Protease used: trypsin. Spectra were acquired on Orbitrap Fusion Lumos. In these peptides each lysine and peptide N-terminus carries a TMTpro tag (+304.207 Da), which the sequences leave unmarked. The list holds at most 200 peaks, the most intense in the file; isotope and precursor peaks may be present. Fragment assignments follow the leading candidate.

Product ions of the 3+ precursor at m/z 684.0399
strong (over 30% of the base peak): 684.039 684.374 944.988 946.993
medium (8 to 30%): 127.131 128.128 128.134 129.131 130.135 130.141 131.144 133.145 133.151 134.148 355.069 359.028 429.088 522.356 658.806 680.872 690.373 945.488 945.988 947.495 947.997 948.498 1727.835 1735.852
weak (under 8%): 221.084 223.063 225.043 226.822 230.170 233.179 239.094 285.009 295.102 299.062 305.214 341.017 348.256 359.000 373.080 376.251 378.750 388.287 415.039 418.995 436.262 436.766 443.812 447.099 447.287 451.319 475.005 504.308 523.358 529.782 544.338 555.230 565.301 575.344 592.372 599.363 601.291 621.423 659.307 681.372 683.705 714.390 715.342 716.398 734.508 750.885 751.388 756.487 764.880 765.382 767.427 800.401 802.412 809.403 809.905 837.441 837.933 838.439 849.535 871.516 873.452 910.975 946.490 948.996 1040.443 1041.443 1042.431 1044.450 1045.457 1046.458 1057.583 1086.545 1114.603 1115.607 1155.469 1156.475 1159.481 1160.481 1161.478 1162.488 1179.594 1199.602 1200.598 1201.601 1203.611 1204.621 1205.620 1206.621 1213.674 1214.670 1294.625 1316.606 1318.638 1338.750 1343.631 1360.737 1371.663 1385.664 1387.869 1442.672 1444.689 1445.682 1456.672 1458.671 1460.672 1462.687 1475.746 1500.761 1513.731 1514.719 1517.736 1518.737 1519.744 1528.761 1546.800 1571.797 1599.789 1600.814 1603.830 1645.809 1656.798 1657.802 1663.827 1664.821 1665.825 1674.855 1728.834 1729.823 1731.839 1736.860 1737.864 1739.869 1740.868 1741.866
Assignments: 451.319 y1 +K, 522.356 y2 +A, 621.423 y3 +V, 734.508 y4 +L, 871.516 y5 +D[Cation:Na], 436.262 y5²⁺, 1057.583 y7 +AD, 1114.603 y8 +G, 1213.674 y9 +V, 1360.737 y10 +F, 680.872 y10²⁺, 1546.800 y12 +AD, 1603.830 y13 +G, 802.412 y13²⁺, 1674.855 y14 +A, 376.251 b1 +A, 447.287 b2 +A, 504.308 b3 +G, 575.344 b4 +A, 690.373 b5 +D, 837.441 b6 +F, 1179.594 b10, 1316.606 b11 +D[Cation:Na], 1528.761 b13 +LV, 1599.789 b14 +A, 348.256 a1, 1500.761 a13, 1571.797 a14, 684.039 prec³⁺, 305.214 cleaved tag, 127.131 reporter, 128.128 reporter, 128.134 reporter, 129.131 reporter, 130.135 reporter, 130.141 reporter, 131.144 reporter, 133.145 reporter, 133.151 reporter, 134.148 reporter, 436.766 y5²⁺ isotope, 523.358 y2 isotope, 681.372 y10²⁺ isotope, 684.374 prec³⁺ isotope, 838.439 b6 isotope, 1115.607 y8 isotope, 1214.670 y9 isotope
Best candidate: AAGADFVGADDLVAK and a sodium ion in place of a proton (+21.982 Da), position not fixed by the fragments
Chance of being right: 0.90
Also possible: none
Species: Bdellovibrio bacteriovorus
Neutral mass: 2049.098 Da